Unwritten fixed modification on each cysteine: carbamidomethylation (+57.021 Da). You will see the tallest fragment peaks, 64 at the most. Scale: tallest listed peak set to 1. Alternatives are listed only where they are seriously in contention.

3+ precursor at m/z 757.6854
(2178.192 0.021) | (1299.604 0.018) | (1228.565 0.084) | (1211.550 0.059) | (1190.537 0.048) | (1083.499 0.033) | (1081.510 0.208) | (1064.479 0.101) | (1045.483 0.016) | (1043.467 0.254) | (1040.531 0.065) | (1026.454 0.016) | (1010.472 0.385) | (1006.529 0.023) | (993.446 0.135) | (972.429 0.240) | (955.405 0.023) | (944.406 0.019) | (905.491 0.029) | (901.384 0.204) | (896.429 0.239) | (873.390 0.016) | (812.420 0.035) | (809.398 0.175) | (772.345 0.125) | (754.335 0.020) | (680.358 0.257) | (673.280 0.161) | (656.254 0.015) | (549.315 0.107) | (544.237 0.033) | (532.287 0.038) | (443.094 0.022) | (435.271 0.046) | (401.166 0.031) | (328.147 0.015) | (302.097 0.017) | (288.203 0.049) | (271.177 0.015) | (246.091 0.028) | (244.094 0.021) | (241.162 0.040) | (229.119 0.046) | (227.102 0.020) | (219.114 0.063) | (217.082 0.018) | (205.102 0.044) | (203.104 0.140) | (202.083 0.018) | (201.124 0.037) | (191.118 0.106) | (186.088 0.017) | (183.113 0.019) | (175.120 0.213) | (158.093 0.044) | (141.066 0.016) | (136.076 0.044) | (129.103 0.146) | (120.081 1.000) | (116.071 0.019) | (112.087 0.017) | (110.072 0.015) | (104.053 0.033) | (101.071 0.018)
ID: KNEGDEVEAAFANSEMNFIR
Match confidence: secure
Formula: C96H147N27O35S
Monoisotopic mass: 2270.0274 Da
Precursor error: +3.1 ppm
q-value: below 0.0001
Source protein: GMP synthase [glutamine-hydrolyzing] (guaA, A0AAE6M8Q4)
Order not shown by the fragments: K1-D5
Ions assigned: M immonium 104.053, R-NH3 immonium 112.087, F immonium 120.081, y1-NH3 158.093, y1 175.120, internal-AN 186.088, internal-AF-CO 191.118, internal-EV-CO 201.124, internal-NS 202.083, internal-SE 217.082, internal-AF 219.114, internal-EV 229.119, internal-NE 244.094, internal-MN 246.091, y2-NH3 271.177, y2 288.203, internal-EGD 302.097, internal-GDEV 401.166, y3 435.271, y4-NH3 532.287, b5 544.237, y4 549.315, b6-NH3 656.254, b6 673.280, y5 680.358, b7-H2O 754.335, b7 772.345, y6 809.398, a8 873.390, y7 896.429, b8 901.384, b9-NH3 955.405, b9 972.429, y8-NH3 993.446, y8 1010.472, b10 1043.467, y9-NH3 1064.479, y9 1081.510, b11 1190.537, y10-NH3 1211.550, y11 1299.604

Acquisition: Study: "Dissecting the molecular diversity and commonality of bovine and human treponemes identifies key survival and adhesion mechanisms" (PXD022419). Conditions of this sample: material: cell pellet. Digest: trypsin. MS/MS acquired on Q Exactive.